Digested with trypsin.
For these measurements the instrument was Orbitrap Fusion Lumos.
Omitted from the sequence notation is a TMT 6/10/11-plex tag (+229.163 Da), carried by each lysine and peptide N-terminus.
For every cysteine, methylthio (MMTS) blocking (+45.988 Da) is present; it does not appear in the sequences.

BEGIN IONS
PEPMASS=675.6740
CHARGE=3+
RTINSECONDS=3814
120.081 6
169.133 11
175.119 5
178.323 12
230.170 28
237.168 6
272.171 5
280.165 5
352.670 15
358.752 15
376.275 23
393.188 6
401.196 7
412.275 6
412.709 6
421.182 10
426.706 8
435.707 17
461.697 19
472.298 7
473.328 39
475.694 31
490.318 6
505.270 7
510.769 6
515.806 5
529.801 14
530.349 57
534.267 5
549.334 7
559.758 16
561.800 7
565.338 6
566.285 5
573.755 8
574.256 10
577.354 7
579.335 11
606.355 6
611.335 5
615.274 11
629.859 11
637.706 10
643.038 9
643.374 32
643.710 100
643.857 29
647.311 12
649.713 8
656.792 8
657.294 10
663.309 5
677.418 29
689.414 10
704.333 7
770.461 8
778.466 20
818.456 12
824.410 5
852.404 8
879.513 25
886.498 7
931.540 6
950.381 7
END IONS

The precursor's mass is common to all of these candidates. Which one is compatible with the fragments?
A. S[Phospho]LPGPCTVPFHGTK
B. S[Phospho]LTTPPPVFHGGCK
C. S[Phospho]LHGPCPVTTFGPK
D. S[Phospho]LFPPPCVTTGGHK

The answer is C, S[Phospho]LHGPCPVTTFGPK.

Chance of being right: 99%
Ion assignments: 120.081 -> immonium F | 230.170 -> cleaved tag | 237.168 -> y2++ | 352.670 -> b4++ | 376.275 -> y1 | 401.196 -> b5++ | 412.275 -> b2-H3PO4 | 426.706 -> b6-H3PO4++ | 473.328 -> y2 | 475.694 -> b6++ | 530.349 -> y3 | 549.334 -> b3-H3PO4 | 573.755 -> b8++ | 574.256 -> b8++ 13C | 606.355 -> b4-H3PO4 | 615.274 -> b9-H2O++ | 647.311 -> b3 | 677.418 -> y4 | 704.333 -> b4 | 778.466 -> y5 | 852.404 -> b6-H3PO4 | 879.513 -> y6 | 950.381 -> b6